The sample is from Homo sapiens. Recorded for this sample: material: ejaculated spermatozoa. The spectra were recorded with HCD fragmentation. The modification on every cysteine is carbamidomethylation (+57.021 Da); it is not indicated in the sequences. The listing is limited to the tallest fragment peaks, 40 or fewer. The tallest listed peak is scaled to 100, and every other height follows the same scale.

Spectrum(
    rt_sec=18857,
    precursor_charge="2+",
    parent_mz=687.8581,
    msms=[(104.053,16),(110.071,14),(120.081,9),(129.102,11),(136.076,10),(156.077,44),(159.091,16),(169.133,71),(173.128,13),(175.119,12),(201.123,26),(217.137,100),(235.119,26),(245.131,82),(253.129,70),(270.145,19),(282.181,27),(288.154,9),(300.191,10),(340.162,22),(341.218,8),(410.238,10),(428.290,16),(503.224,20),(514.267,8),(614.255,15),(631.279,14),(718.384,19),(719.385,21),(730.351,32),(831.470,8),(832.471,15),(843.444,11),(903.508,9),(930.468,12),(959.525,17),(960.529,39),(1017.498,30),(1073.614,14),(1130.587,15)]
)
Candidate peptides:
  LMISSIVQYSPH - 99%
Modified residues: none | Formula: C62H99N15O18S | Monoisotopic mass: 1373.7013 Da | Share of listed intensity explained: 68% | Precursor neutral mass: 1373.702 Da | Stretches of unproven order: L1-M2, S5-I6
Fragment ions: immonium M = 104.053 | immonium H = 110.071 | immonium Y = 136.076 | y1 = 156.077 | int(IS-CO) = 173.128 | int(IS) = 201.123 | a2 = 217.137 | y2-H2O = 235.119 | b2 = 245.131 | y2 = 253.129 | int(ISS-H2O) = 270.145 | int(SIV-H2O) = 282.181 | int(ISS) = 288.154 | int(SIV) = 300.191 | y3 = 340.162 | int(IVQ) = 341.218 | y4 = 503.224 | b5-H2O = 514.267 | y5-NH3 = 614.255 | y5 = 631.279 | y6 = 730.351 | y8 = 930.468 | y9 = 1017.498 | y10 = 1130.587